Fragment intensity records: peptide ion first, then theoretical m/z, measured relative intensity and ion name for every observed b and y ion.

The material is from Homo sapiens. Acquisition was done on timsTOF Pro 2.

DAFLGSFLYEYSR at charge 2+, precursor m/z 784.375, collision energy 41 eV
262.151 / 0.034 "y2"
334.140 / 0.729 "b3"
425.214 / 0.131 "y3"
447.224 / 0.111 "b4"
504.245 / 0.057 "b5"
554.257 / 0.182 "y4"
591.277 / 0.039 "b6"
717.320 / 0.452 "y5"
738.346 / 0.012 "b7"
830.404 / 0.229 "y6"
851.430 / 0.040 "b8"
977.473 / 0.048 "y7"
1014.493 / 0.015 "b9"
1064.505 / 0.384 "y8"
1121.526 / 1.000 "y9"
1143.536 / 0.012 "b10"
1234.610 / 0.336 "y10"
1381.679 / 0.026 "y11"
1393.631 / 0.005 "b12"

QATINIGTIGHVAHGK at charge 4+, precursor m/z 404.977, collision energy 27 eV
301.151 / 0.509 "b3"
341.193 / 0.365 "y3"
353.193 / 0.934 "y7 2+"
409.735 / 0.964 "y8 2+"
412.230 / 0.347 "y4"
460.259 / 0.407 "y9 2+"
488.770 / 0.515 "y10 2+"
511.299 / 0.509 "y5"
528.278 / 0.473 "b5"
648.358 / 0.449 "y6"
705.379 / 1.000 "y7"
707.383 / 0.168 "b14 2+"
818.463 / 0.563 "y8"
1417.791 / 0.054 "y14"

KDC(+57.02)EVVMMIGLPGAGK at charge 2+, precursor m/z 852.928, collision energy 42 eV
244.129 / 0.117 "b2"
332.193 / 0.171 "y4"
404.160 / 0.037 "b3"
429.246 / 1.000 "y5"
533.202 / 0.204 "b4"
542.330 / 0.290 "y6"
599.351 / 0.370 "y7"
632.271 / 0.323 "b5"
712.435 / 0.294 "y8"
731.339 / 0.203 "b6"
843.476 / 0.097 "y9"
862.380 / 0.177 "b7"
974.516 / 0.043 "y10"
993.420 / 0.169 "b8"
1073.585 / 0.225 "y11"
1106.504 / 0.145 "b9"
1163.526 / 0.214 "b10"
1172.653 / 0.112 "y12"
1276.610 / 0.019 "b11"
1301.696 / 0.074 "y13"
1373.663 / 0.039 "b12"
1461.726 / 0.073 "y14"
1576.753 / 0.017 "y15"

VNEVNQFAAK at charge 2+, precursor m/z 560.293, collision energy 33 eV
218.150 / 0.369 "y2"
289.187 / 0.312 "y3"
343.161 / 0.340 "b3"
436.255 / 0.242 "y4"
564.314 / 0.299 "y5"
678.357 / 1.000 "y6"
684.331 / 0.356 "b6"
777.425 / 0.373 "y7"
906.468 / 0.471 "y8"
1020.511 / 0.324 "y9"

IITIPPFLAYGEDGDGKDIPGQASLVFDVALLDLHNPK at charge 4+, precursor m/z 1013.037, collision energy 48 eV
227.175 / 0.773 "b2"
328.223 / 0.797 "b3"
358.208 / 0.625 "y3"
441.307 / 0.875 "b4"
495.267 / 0.781 "y4"
608.352 / 0.695 "y5"
691.377 / 0.500 "y12 2+"
723.378 / 0.344 "y6"
836.462 / 0.445 "y7"
840.970 / 0.445 "y15 2+"
876.488 / 0.828 "y16 2+"
949.547 / 0.477 "y8"
1017.555 / 0.586 "y19 2+"
1020.584 / 0.352 "y9"
1085.557 / 1.000 "b21 2+"
1119.652 / 0.359 "y10"
1234.679 / 0.445 "y11"
1381.747 / 0.414 "y12"
1577.788 / 0.383 "y30 2+"

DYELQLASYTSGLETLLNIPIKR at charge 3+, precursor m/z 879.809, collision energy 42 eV
279.098 / 0.332 "b2"
408.140 / 0.526 "b3"
513.351 / 1.000 "y4"
521.224 / 0.569 "b4"
626.435 / 0.265 "y5"
649.283 / 0.417 "b5"
683.924 / 0.213 "y12 2+"
727.440 / 0.431 "y13 2+"
740.478 / 0.375 "y6"
762.367 / 0.725 "b6"
777.964 / 0.346 "y14 2+"
833.404 / 0.213 "b7"
853.562 / 0.303 "y7"
859.496 / 0.649 "y15 2+"
903.012 / 0.450 "y16 2+"
938.531 / 0.564 "y17 2+"
966.646 / 0.318 "y8"
995.073 / 0.986 "y18 2+"
1059.102 / 0.422 "y19 2+"
1067.693 / 0.521 "y9"
1115.644 / 0.261 "y20 2+"
1196.736 / 0.171 "y10"
1453.874 / 0.256 "y13"
1671.775 / 0.043 "b15"

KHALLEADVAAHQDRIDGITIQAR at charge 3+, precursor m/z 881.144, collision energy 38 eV
266.161 / 0.384 "b2"
450.282 / 0.379 "b4"
487.299 / 0.232 "y4"
563.366 / 0.374 "b5"
701.430 / 0.328 "y6"
758.452 / 0.399 "y7"
763.446 / 0.384 "b7"
873.479 / 0.288 "y8"
878.473 / 0.344 "b8"
882.479 / 1.000 "y16 2+"
975.511 / 0.404 "y18 2+"
986.563 / 0.045 "y9"
1040.032 / 0.359 "y19 2+"
1078.066 / 0.515 "b20 2+"
1096.575 / 0.394 "y20 2+"
1188.635 / 0.379 "y22 2+"

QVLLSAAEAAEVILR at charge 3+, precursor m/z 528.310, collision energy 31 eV
288.203 / 0.227 "y2"
315.203 / 0.313 "y5 2+"
341.218 / 0.166 "b3"
350.721 / 0.357 "y6 2+"
386.240 / 0.159 "y7 2+"
401.287 / 0.335 "y3"
454.302 / 0.345 "b4"
500.355 / 0.472 "y4"
541.334 / 0.218 "b5"
612.372 / 0.147 "b6"
629.398 / 0.875 "y5"
683.409 / 0.083 "b7"
700.435 / 1.000 "y6"
771.472 / 0.628 "y7"
812.451 / 0.196 "b8"
883.488 / 0.103 "b9"
900.515 / 0.130 "y8"
971.552 / 0.078 "y9"
1042.589 / 0.147 "y10"
1129.621 / 0.110 "y11"